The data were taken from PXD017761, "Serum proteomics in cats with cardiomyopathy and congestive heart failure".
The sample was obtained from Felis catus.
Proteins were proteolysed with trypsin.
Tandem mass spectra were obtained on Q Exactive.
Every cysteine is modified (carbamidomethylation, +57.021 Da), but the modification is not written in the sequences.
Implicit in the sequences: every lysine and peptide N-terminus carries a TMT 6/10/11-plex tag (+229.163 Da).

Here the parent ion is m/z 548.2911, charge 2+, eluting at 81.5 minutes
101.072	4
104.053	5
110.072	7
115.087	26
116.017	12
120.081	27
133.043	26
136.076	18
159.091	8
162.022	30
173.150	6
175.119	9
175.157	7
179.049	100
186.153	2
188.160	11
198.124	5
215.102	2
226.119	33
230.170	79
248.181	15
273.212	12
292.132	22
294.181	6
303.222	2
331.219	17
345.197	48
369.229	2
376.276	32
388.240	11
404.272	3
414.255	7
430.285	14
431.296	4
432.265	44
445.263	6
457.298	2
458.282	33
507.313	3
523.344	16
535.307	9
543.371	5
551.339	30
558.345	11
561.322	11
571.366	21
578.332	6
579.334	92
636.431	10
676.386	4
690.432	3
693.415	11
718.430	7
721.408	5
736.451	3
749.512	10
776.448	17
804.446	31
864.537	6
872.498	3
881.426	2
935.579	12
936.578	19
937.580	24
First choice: TTFPQLC (firm)
Formula: C46[13C]4H79N10[15N]O14S
Share of listed intensity explained: 48%
Cleavages seen: 6 of 6
Protein: Serotransferrin (TF, A0ABI7XZV6)
Location: 184-190
Protein's organism: Felis catus
Neutral mass: 1094.568 Da
Fragment matches:
immonium Q	101.072
immonium F	120.081
immonium C(cam)	133.043
y1	179.049
intact tag	230.170
y2	292.132
a1	303.222
b1	331.219
a2	404.272
b2-H2O	414.255
b2	432.265
a3	551.339
b3-H2O	561.322
b3	579.334
b4	676.386
a5	776.448
b5	804.446